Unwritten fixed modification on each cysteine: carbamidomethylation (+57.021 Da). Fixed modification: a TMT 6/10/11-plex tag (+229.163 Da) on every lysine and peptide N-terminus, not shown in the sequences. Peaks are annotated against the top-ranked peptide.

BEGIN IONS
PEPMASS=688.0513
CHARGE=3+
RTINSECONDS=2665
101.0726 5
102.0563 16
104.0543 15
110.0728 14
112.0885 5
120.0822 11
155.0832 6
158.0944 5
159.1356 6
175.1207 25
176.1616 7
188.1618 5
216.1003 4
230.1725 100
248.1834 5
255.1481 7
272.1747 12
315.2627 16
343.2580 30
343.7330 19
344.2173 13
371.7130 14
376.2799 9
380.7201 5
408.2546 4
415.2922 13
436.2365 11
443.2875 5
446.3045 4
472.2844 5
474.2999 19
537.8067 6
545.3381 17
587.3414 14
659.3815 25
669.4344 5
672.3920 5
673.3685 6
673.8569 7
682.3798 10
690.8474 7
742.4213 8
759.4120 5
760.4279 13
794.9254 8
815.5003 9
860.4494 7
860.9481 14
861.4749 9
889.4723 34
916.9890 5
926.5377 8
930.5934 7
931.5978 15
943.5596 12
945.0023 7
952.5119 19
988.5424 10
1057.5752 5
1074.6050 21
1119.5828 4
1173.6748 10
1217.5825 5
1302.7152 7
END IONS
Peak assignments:
y1	175.1207
y2	272.1747
y4^2	343.7330
y5	815.5003
y5^2	408.2546
y6	943.5596
y6^2	472.2844
y7	1074.6050
y7^2	537.8067
y8	1173.6748
y8^2	587.3414
y9	1302.7152
y11^2	759.4120
y12^2	794.9254
y13^2	860.4494
b1	343.2580
b2	474.2999
b3	545.3381
b4	659.3815
b5	760.4279
b6	889.4723
b7	988.5424
b8	1119.5828
y1-17	158.0944
y2-17	255.1481
y4-17	669.4344
y6-17	926.5377
y7-17	1057.5752
b5-18	742.4213
a1	315.2627
a2	446.3045
a6	861.4749
precursor-17^3	682.3798
int NT	216.1003
int GK	415.2922
int QEGK	672.3920
immonium Q	101.0726
immonium E	102.0563
immonium M	104.0543
immonium R-17	112.0885
cleaved tag	230.1725
y13^2 isotope	860.9481
Shortlist:
1. LMANTEVMQEGKPR (confidence 0.99)
Formula: C82[13C]8H154N22[15N]2O26S2
Theoretical neutral mass: 2061.1117 Da
Mass error: +9.9 ppm
Share of listed intensity explained: 75%
Bond coverage: 12 of 13
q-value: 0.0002
From protein: Caspase-14 (Casp14, O89094)
Neutral mass: 2061.132 Da

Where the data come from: The sample: organism: Mus musculus; material: skin; treatment: vehicle (propylene glycol, ethanol, water); time: 1 week; fraction: 4. Peptides were produced with trypsin as the protease. Fragmentation was carried out by HCD, with Q Exactive as the instrument.